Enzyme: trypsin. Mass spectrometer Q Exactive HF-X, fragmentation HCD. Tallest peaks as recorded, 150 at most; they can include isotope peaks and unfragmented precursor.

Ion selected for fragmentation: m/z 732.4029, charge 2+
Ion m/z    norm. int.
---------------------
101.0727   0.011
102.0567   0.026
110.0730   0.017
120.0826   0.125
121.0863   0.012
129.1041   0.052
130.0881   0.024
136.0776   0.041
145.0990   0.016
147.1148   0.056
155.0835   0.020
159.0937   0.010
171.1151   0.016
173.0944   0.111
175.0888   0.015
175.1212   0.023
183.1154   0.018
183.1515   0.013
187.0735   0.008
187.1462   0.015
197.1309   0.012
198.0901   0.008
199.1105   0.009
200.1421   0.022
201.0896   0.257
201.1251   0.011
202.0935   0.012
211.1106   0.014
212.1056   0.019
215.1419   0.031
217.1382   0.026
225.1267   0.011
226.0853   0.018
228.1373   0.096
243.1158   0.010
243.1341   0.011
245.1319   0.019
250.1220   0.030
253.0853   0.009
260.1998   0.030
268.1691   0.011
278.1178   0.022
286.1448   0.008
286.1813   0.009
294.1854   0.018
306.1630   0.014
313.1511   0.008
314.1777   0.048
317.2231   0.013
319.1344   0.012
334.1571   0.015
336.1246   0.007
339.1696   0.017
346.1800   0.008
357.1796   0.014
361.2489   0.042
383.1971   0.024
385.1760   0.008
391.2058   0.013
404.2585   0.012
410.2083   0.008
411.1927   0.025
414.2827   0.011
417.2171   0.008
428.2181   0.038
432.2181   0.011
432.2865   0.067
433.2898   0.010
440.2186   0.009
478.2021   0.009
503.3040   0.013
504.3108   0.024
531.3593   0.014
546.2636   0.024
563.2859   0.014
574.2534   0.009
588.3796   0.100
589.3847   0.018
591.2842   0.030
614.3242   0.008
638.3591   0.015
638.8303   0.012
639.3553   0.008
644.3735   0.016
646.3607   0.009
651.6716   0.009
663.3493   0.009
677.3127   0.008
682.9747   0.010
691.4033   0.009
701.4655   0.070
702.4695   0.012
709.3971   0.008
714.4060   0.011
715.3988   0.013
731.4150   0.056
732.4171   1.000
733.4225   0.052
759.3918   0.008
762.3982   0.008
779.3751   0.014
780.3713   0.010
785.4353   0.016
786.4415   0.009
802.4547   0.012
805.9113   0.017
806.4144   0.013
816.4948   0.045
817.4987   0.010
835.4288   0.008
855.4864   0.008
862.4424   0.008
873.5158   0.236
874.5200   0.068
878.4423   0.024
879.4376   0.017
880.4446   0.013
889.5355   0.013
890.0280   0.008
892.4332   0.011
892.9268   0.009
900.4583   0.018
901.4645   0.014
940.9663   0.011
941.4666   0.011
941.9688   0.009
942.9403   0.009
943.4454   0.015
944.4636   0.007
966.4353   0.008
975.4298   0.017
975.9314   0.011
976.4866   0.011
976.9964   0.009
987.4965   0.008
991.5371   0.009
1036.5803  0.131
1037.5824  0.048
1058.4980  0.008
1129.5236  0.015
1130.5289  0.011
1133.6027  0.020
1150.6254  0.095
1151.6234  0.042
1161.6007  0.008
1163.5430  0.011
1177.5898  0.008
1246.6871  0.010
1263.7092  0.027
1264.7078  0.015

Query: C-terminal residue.
Lysine (K).

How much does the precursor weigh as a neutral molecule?
Applying (m/z − 1.00728) × 2 yields 1462.791 Da.

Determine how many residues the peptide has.
14 residues in total.

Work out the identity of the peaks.
147.1148: y_1, 260.1998: y_2, 361.2489: y_3, 432.2865: y_4, 531.3593: y_5, 588.3796: y_6, 701.4655: y_7, 816.4948: y_8, 873.5158: y_9, 1036.5803: y_10, 1150.6254: y_11, 1263.7092: y_12, 201.0896: b_2, 314.1777: b_3, 428.2181: b_4, 591.2842: b_5, 129.1041: y_1-H2O, 130.0881: y_1-NH3, 1133.6027: y_11-NH3, 1246.6871: y_12-NH3, 410.2083: b_4-H2O, 411.1927: b_4-NH3, 574.2534: b_5-NH3, 173.0944: a_2, 286.1813: a_3, 563.2859: a_5, 171.1151: IG internal, 187.1462: TL-CO internal, 197.1309: TL-H2O internal, 200.1421: LN-CO internal, 215.1419: TL internal, 228.1373: LN internal, 250.1220: NY-CO internal, 278.1178: NY internal, 286.1448: GDI internal, 336.1246: YGD internal, 339.1696: ELN-H2O internal, 357.1796: ELN internal, 391.2058: LNY internal, 102.0567: imm. E, 136.0776: imm. Y, 202.0935: b_2+i, 433.2898: y_4+i, 589.3847: y_6+i, 702.4695: y_7+i, 817.4987: y_8+i, 874.5200: y_9+i, 1037.5824: y_10+i, 1151.6234: y_11+i, 1264.7078: y_12+i

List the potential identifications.
AELNYGDIGVATLK
Estimated confidence: 0.99

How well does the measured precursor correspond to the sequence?
The theoretical value, m/z 732.3907, yields a relative error of +16.7 ppm.

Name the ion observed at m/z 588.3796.
For m/z 588.3796, the assignment is y_6: the last 6 residues (GVATLK), charge 1+.

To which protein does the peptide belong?
DUF1828 domain-containing protein (KII88_09085, A0AB35G1Z9, Leuconostoc gelidum), residues 57 to 70; number of other genes with the same peptide: 1.

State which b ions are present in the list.
b2, b3, b4 and b5.